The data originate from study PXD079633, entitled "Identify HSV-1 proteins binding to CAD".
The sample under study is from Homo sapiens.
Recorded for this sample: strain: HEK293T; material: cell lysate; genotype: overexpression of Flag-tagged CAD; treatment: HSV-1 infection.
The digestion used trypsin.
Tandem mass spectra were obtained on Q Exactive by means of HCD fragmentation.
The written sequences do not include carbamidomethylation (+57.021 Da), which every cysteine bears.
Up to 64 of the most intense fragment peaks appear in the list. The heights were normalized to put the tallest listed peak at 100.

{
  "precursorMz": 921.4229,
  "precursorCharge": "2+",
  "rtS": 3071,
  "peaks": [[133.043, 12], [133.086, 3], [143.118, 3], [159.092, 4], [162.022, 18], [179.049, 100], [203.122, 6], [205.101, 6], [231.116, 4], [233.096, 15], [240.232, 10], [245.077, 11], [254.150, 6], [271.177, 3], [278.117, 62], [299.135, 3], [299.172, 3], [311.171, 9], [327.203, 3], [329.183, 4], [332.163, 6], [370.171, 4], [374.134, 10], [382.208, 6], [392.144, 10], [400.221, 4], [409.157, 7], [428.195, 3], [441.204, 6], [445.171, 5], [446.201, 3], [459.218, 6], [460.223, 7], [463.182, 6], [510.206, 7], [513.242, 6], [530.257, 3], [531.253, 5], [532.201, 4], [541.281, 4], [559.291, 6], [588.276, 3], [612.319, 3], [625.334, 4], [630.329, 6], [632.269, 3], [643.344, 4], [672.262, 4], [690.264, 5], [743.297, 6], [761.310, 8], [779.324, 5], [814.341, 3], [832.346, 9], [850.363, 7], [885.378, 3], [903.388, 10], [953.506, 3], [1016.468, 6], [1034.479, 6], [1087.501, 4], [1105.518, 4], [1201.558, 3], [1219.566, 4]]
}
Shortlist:
- EDFASGTAAALAGGITMVC 99%
Molecular formula: C77H124N20O28S2; Monoisotopic mass: 1840.8335 Da; Error: -1.2 ppm; Matched intensity: 67%; From protein: Multifunctional protein CAD (CAD, P27708); Taxon: Homo sapiens; Observed mass: 1840.831 Da; Cleavage: one end was not made by the enzyme
Fragment matches:
imm(C(cam))	133.043
y1	179.049
MV-CO internal	203.122
TM-CO internal	205.101
MV internal	231.116
TM internal	233.096
b2	245.077
y2	278.117
LAGG internal	299.172
AAAL internal	327.203
GGIT internal	329.183
TMV internal	332.163
b3-H2O	374.134
b3	392.144
y3	409.157
b4-H2O	445.171
b4	463.182
y4	510.206
b5-H2O	532.201
b8-H2O	761.310
b8	779.324
b9-H2O	832.346
b9	850.363
b10-H2O	903.388
b11-H2O	1016.468
b11	1034.479
b12-H2O	1087.501
b12	1105.518
b14-H2O	1201.558
b14	1219.566